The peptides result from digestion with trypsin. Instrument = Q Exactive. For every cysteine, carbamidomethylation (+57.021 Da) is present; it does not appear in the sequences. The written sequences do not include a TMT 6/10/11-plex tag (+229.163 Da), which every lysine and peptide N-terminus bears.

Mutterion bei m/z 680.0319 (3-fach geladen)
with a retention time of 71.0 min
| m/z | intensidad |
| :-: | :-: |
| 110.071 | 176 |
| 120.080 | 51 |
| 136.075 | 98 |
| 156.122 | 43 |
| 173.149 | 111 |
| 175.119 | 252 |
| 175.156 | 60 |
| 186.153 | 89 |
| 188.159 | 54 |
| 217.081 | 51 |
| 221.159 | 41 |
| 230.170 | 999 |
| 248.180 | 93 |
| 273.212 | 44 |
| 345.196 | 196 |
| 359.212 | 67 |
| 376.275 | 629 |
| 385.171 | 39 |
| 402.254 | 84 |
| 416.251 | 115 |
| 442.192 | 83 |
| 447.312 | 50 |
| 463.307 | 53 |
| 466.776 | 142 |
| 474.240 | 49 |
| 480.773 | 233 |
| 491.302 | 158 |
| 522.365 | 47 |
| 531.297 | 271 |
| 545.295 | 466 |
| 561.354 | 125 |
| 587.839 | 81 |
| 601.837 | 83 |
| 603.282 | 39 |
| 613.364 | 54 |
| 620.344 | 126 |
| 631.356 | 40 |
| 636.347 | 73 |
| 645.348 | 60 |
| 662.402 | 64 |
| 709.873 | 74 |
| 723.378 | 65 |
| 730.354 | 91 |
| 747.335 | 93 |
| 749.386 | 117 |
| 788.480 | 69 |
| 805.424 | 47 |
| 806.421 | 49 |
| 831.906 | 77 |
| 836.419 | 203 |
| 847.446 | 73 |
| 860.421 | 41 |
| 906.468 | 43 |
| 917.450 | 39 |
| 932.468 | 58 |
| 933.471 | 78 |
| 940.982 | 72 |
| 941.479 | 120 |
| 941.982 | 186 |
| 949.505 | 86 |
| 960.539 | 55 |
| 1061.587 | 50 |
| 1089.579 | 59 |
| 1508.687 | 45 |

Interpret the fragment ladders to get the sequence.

The neutral mass is 2037.074 Da for the 3+ precursor at m/z 680.0319.

y ions: C-terminus first, starting mass water plus a proton (19.018):
y1 376.275: +357.257 = K(+229.16)
y2 491.302: +115.027 = D
y3 620.344: +129.042 = E
y4 749.386: +129.042 = E
y5 836.419: +87.033 = S
y6 949.505: +113.086 = L/I
From the last y ion to the whole peptide (MH+): 1088.58 = an unassigned stretch

b-ion series, N-terminus onward, starting at 1.007 (a proton):
b1 345.196: +344.189 = D with the terminal +229.16
b(n) 960.539: +615.343 = an unassigned stretch
b(n) 1089.579: +129.040 = E

These steps get as far as D<615.343>ELSEEDK, leaving the gaps open. L = Leu or Ile.

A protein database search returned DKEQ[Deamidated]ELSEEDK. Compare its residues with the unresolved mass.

K[TMT6plex]EQ[Deamidated] weighs 615.343, for the gap of 615.343.
Calculated mass 2037.072 Da; observed 2037.074 Da.

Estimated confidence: almost certain, 99%
What each peak is: y1 (376.275), y2 (491.302), y3 (620.344), y4 (749.386), y5 (836.419), y6 (949.505), y10^2+ (847.446), b1 (345.196), b3^2+ (416.251), b4 (960.539), b4^2+ (480.773), b5 (1089.579), b5^2+ (545.295), b6^2+ (601.837), b7^2+ (645.348), b8^2+ (709.873), b10^2+ (831.906), y6-NH3 (932.468), b7-H2O^2+ (636.347), a5 (1061.587), whole tag (230.170)